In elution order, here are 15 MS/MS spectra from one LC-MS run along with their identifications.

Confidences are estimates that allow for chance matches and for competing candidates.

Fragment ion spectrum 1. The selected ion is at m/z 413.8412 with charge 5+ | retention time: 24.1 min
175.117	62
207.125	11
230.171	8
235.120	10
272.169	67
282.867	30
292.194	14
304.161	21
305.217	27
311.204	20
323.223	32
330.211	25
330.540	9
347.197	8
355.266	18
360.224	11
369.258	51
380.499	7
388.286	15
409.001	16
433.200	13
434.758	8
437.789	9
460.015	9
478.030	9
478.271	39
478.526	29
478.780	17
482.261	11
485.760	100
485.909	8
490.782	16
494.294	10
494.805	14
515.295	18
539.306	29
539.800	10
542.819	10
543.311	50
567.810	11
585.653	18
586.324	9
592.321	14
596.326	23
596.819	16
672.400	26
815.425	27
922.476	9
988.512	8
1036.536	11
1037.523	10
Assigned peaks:
y1 175.117
y2 304.161
y3 433.200
y6^2 539.306
y7^2 567.810
y8^2 596.326
b1^2 369.258
b2^2 437.789
b2^3 292.194
b3^3 311.204
b4^2 494.805
b4^3 330.211
y5-NH3^2 482.261
Potential peptides:
- (tmtpro)-K(tmtpro)HGGPK(tmtpro)DEER (confidence 99%)
Elemental formula: C71[13C]21H152N20[15N]6O26
Error: -9.7 ppm
Bond coverage: 7 of 9

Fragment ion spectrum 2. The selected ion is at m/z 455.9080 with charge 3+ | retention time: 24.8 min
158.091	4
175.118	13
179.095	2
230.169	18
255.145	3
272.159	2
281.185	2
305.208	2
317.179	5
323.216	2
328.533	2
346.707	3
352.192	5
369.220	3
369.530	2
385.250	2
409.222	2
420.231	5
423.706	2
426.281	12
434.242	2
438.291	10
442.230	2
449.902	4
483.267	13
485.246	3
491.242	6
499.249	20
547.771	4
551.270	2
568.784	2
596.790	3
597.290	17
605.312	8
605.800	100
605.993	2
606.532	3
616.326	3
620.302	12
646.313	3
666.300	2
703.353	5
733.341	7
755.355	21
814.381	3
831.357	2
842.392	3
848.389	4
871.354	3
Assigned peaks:
y1 175.118
y3 369.220
y5 483.267
y6 646.313
y8 848.389
b3^2 317.179
b5^2 442.230
b7^2 499.249
b8^2 547.771
y1-NH3 158.091
y2-NH3 255.145
y3-NH3 352.192
y4-NH3 409.222
y8-NH3 831.357
b3-NH3 616.326
b4-NH3 703.353
precursor-H2O^3 449.902
Potential peptides:
- (tmtpro)-GRDSYGGPPR (confidence 98%)
Elemental formula: C52[13C]7H93N17[15N]2O18
Error: -7.3 ppm
Bond coverage: 7 of 9

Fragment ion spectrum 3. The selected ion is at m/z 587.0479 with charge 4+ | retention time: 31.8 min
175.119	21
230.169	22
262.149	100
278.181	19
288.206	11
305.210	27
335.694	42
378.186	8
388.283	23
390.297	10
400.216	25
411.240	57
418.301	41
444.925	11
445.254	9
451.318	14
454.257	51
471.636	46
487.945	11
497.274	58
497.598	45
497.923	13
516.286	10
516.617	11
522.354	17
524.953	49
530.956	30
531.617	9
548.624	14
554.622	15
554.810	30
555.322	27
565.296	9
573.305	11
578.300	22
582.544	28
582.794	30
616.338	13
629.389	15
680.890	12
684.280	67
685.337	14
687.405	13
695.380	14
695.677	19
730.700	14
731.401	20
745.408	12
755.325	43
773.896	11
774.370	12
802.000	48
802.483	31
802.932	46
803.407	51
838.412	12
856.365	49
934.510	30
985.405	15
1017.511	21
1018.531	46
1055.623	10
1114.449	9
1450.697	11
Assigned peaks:
y1 175.119
y2 262.149
y7 755.325
y8 856.365
y9 985.405
y10 1114.449
y11^2 773.896
y12^2 838.412
b1 418.301
b2^2 278.181
b3^2 335.694
b4^2 400.216
b5^3 411.240
b6^2 680.890
b6^3 454.257
b7^2 745.408
b7^3 497.274
b8^3 530.956
a1 390.297
precursor-H2O^4 582.544
precursor-NH3^4 582.794
cleaved tag 305.210
Potential peptides:
- (tmtpro)-LHDEK(tmtpro)EETAGSYDSR (confidence 99%)
Elemental formula: C87[13C]14H159N23[15N]4O36
Error: -7.1 ppm
Bond coverage: 10 of 14

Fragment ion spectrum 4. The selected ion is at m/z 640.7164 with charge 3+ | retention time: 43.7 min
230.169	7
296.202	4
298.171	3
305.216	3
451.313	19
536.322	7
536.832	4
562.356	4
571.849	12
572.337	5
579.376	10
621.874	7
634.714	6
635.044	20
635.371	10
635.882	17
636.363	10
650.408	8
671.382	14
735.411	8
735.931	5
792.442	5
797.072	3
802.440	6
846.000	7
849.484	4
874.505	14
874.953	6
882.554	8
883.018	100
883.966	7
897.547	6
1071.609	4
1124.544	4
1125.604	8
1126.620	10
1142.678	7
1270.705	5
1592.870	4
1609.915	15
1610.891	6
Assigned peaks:
y1 451.313
y2 579.376
y3 650.408
b7^2 536.322
b8 1142.678
b8^2 571.849
b9 1270.705
b9^2 635.882
b10^2 671.382
b11^2 735.411
y2-NH3 562.356
precursor-H2O^3 634.714
precursor-NH3^3 635.044
Potential peptides:
- (tmtpro)-LRPESALAQAQK(tmtpro) (confidence 90%)
Elemental formula: C72[13C]14H148N20[15N]4O24
Error: -9.1 ppm
Bond coverage: 5 of 11

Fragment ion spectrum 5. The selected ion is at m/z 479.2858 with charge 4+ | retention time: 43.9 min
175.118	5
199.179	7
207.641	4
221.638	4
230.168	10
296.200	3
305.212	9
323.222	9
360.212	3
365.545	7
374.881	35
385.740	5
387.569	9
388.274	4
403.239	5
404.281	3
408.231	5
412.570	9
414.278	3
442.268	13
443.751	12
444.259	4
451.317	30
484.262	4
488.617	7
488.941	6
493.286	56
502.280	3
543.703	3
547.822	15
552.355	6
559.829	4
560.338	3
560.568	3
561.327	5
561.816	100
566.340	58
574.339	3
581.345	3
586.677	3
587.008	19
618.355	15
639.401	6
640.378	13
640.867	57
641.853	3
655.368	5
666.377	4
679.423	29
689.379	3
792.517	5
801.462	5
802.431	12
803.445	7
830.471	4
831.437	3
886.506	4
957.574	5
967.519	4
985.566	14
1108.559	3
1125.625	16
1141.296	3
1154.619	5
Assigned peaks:
y1 451.317
y2 566.340
y3 679.423
y4 792.517
b4^2 408.231
b5 886.506
b5^2 443.751
b6 985.566
b6^2 493.286
b7^2 561.816
b7^3 374.881
b8^2 618.355
b8^3 412.570
b10^3 488.617
b9-NH3^2 666.377
a6 957.574
cleaved tag 305.212
Potential peptides:
- (tmtpro)-RQPEAVHLLDK(tmtpro) (confidence 99%)
Elemental formula: C73[13C]14H146N20[15N]4O23
Error: -10.6 ppm
Bond coverage: 7 of 10

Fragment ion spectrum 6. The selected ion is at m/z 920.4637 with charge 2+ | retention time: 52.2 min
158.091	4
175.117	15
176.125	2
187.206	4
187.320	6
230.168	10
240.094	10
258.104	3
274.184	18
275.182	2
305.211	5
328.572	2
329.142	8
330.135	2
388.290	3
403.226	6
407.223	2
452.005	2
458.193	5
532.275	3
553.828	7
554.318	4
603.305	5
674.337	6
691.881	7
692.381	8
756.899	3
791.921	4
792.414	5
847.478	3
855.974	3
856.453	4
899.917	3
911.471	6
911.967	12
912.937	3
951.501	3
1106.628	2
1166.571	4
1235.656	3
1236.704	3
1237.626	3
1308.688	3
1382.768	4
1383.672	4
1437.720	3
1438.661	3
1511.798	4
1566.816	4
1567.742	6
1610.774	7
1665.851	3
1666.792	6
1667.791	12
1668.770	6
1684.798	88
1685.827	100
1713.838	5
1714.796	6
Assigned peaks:
y1 175.117
y2 274.184
y3 403.226
y4 532.275
y5 603.305
y6 674.337
y7 1106.628
y7^2 553.828
y9 1382.768
y9^2 691.881
y10 1511.798
y11^2 791.921
b2 258.104
b3 329.142
b4 458.193
b8 1237.626
b9 1308.688
b10 1437.720
b12 1665.851
y1-NH3 158.091
b2-H2O 240.094
precursor-H2O^2 911.471
precursor-NH3^2 911.967
cleaved tag 305.211
y9^2 13C 692.381
Potential peptides:
- (ac)-SQAEFEK(tmtpro)AAEEVR (confidence 99%)
Elemental formula: C73[13C]7H127N19[15N]2O28
Error: -11.2 ppm
Bond coverage: 10 of 12

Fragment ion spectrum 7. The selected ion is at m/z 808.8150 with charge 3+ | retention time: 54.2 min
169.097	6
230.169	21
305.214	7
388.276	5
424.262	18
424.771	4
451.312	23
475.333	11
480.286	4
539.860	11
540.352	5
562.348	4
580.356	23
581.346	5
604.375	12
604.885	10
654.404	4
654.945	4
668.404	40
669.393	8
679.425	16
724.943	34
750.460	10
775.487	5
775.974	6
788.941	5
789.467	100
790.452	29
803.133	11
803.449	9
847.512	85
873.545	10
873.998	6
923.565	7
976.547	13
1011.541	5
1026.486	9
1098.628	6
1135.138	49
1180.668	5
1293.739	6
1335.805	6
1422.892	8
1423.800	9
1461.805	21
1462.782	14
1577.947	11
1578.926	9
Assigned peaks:
y1 451.312
y2 580.356
y3 679.425
y4 750.460
y5 847.512
y5^2 424.262
y6 976.547
b3^2 475.333
b4^2 539.860
b5^2 604.375
b6 1335.805
b6^2 668.404
b7^2 724.943
b8^2 789.467
y2-H2O 562.348
precursor-NH3^3 803.133
PA internal 169.097
cleaved tag 305.214
Potential peptides:
- (tmtpro)-K(tmtpro)VIEEQLEPAVEK(tmtpro) (confidence 99%)
Elemental formula: C91[13C]21H189N19[15N]6O32
Error: -9.3 ppm
Bond coverage: 10 of 12

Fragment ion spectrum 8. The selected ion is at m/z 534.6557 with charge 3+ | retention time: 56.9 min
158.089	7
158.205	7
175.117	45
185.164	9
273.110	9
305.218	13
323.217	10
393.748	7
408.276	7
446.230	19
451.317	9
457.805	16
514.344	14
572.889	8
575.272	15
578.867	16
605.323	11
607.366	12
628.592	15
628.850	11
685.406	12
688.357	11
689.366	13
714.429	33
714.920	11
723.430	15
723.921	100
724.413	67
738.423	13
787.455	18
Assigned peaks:
y1 175.117
y4 446.230
y5 575.272
y6 688.357
b5^2 408.276
b6^2 457.805
b7^2 514.344
b8^2 578.867
b9^2 607.366
b11^2 714.429
y1-NH3 158.089
Potential peptides:
- (tmtpro)-RGALIVLEGVDR (confidence 90%)
Elemental formula: C64[13C]7H125N19[15N]2O20
Error: -8.3 ppm
Bond coverage: 6 of 11

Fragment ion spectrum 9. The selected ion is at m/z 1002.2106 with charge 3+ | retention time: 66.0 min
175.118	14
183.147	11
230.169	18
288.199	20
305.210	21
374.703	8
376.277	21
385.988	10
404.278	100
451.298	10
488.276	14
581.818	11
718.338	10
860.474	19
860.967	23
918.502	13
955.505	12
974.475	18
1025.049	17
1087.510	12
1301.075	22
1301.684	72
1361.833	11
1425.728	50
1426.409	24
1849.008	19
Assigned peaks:
y1 175.118
y2 288.199
y4 488.276
y8 974.475
y12^2 860.474
b1 404.278
cleaved tag 305.210
Potential peptides:
- (tmtpro)-VPLEVQEADEAK(tmtpro)LQQTEAELR (confidence 90%)
Elemental formula: C118[13C]14H220N30[15N]4O44
Error: -9.1 ppm
Bond coverage: 6 of 20

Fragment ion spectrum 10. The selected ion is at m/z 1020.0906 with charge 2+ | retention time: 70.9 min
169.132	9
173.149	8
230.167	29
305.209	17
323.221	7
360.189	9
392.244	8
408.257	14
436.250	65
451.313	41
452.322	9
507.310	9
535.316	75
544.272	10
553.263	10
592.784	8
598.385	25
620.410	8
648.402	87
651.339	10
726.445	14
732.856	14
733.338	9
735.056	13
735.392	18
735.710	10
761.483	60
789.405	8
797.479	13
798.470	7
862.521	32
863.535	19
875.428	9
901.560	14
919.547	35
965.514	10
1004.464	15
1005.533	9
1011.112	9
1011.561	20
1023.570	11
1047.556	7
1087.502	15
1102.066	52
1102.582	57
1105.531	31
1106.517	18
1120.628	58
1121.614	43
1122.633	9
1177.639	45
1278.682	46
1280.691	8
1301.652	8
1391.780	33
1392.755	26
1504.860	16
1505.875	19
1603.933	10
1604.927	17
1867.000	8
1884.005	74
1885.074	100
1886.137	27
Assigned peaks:
y1 451.313
y2 598.385
y3 726.445
y4 797.479
y6 1023.570
y7 1120.628
y8 1177.639
y9 1278.682
y10 1391.780
y11 1504.860
y12 1603.933
b1 436.250
b2 535.316
b3 648.402
b4 761.483
b5 862.521
b6 919.547
b6-H2O 901.560
a1 408.257
a3 620.410
precursor-NH3^2 1011.561
cleaved tag 305.209
y11 13C 1505.875
y12 13C 1604.927
Potential peptides:
- (tmtpro)-MVIITGPPEAQFK(tmtpro) (confidence 99%)
Elemental formula: C82[13C]14H157N17[15N]4O24S
Error: -5.7 ppm
Bond coverage: 11 of 12

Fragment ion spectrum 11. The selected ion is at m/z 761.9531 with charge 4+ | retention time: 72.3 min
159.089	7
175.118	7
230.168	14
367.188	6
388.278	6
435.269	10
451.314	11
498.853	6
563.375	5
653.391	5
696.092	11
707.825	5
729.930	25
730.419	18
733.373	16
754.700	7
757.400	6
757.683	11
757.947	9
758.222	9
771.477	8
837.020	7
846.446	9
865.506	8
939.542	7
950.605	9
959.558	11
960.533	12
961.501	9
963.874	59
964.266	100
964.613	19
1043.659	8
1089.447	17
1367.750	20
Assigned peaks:
y1 451.314
y3^2 498.853
y4^2 563.375
y8^2 950.605
y9^2 1043.659
y9^3 696.092
y11^3 771.477
b4 733.373
b5 846.446
b6 959.558
b11^2 960.533
b14^3 865.506
imm. W 159.089
Potential peptides:
- (tmtpro)-AQNDLIWNIK(tmtpro)DELK(tmtpro)K(tmtpro) (confidence 90%)
Elemental formula: C114[13C]28H234N26[15N]8O37
Error: -11.3 ppm
Bond coverage: 7 of 14

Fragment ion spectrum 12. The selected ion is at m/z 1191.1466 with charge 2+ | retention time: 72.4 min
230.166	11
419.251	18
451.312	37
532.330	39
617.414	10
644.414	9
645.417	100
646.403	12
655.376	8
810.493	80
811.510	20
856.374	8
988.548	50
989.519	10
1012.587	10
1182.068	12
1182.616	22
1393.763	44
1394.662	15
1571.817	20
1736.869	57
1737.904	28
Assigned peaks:
y1 451.312
y4 810.493
y10 1393.763
y13 1736.869
b1 419.251
b2 532.330
b3 645.417
b6 988.548
b12 1571.817
b8-NH3 1182.616
a3 617.414
Potential peptides:
- (tmtpro)-NLIPMDPNGLSDPYVK(tmtpro) (confidence 90%)
Elemental formula: C95[13C]14H175N21[15N]4O31S
Error: -7.2 ppm
Bond coverage: 6 of 15

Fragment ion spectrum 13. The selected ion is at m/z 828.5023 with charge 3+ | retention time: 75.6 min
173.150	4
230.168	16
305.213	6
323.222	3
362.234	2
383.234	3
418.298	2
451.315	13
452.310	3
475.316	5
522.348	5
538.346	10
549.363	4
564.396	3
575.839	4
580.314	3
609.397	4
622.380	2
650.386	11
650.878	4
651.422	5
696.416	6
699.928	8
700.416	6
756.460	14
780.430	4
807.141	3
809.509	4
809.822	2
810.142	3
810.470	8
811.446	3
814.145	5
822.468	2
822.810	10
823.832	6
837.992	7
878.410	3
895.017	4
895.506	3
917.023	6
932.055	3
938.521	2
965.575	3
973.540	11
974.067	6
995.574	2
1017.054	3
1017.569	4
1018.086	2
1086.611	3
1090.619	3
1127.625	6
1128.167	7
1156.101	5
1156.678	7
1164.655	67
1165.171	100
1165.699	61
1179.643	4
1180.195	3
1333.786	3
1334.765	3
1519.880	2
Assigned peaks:
y1 451.315
y2 538.346
y6 965.575
y10 1333.786
b1 362.234
b2 475.316
b3 622.380
b8^2 575.839
b15^2 917.023
precursor-NH3^3 822.810
cleaved tag 305.213
Potential peptides:
- (tmtpro)-GLFSAITRPTAVNSLISK(tmtpro) (confidence 90%)
Elemental formula: C100[13C]14H193N25[15N]4O31
Error: +3.3 ppm
Bond coverage: 8 of 17

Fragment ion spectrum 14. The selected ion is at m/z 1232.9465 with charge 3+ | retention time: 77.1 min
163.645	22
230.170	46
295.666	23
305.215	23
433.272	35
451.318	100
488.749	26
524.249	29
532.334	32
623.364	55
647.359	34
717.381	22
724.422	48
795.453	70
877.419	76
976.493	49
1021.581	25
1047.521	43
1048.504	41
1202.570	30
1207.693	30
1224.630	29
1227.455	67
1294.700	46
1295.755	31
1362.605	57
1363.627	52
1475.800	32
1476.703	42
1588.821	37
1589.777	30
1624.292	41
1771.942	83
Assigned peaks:
y1 451.318
y3 623.364
y4 724.422
y5 795.453
y9 1207.693
y10 1294.700
b2 433.272
b3 532.334
b4 647.359
b6 877.419
b7 976.493
b8 1047.521
b13 1588.821
y28-NH3^2 1624.292
cleaved tag 305.215
Potential peptides:
- (tmtpro)-GAVDDDVAEADIISTVEFNHSGELLATGDK(tmtpro) (confidence 90%)
Elemental formula: C147[13C]14H256N36[15N]4O58
Error: -13.2 ppm
Bond coverage: 13 of 29

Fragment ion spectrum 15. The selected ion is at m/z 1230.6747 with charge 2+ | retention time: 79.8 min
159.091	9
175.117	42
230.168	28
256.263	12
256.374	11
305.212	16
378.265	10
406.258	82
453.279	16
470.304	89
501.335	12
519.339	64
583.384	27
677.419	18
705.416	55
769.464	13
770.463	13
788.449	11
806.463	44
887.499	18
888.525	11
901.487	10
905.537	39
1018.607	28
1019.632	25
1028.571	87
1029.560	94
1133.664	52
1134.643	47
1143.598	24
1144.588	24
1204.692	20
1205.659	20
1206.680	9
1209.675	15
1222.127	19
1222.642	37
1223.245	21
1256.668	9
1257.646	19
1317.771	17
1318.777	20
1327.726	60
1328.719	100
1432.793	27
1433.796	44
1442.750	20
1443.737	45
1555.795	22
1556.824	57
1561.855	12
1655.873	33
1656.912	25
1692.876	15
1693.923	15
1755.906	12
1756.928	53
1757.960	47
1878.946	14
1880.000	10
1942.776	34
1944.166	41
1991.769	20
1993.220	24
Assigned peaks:
y1 175.117
y4 470.304
y5 583.384
y6 769.464
y8 1028.571
y9 1143.598
y10 1256.668
y11 1327.726
y12 1442.750
y13 1555.795
y15 1755.906
b1 406.258
b2 519.339
b3 705.416
b4 806.463
b5 905.537
b6 1018.607
b7 1133.664
b8 1204.692
b9 1317.771
b10 1432.793
y4-NH3 453.279
b2-H2O 501.335
b4-H2O 788.449
a1 378.265
a3 677.419
imm. W 159.091
cleaved tag 305.212
b9 13C 1318.777
b10 13C 1433.796
Potential peptides:
- (tmtpro)-TLWTVLDAIDQMWLPVVR (confidence 99%)
Elemental formula: C109[13C]7H183N25[15N]2O29S
Error: -9.1 ppm
Bond coverage: 14 of 17

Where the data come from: Species listed for the study: Homo sapiens and Bos taurus. Recorded for this sample: strain: Expi293; material: cell line tryptic peptides; treatment: Tris quench. Proteins were cut into peptides with trypsin. Fragmentation: HCD; instrument: Orbitrap Ascend.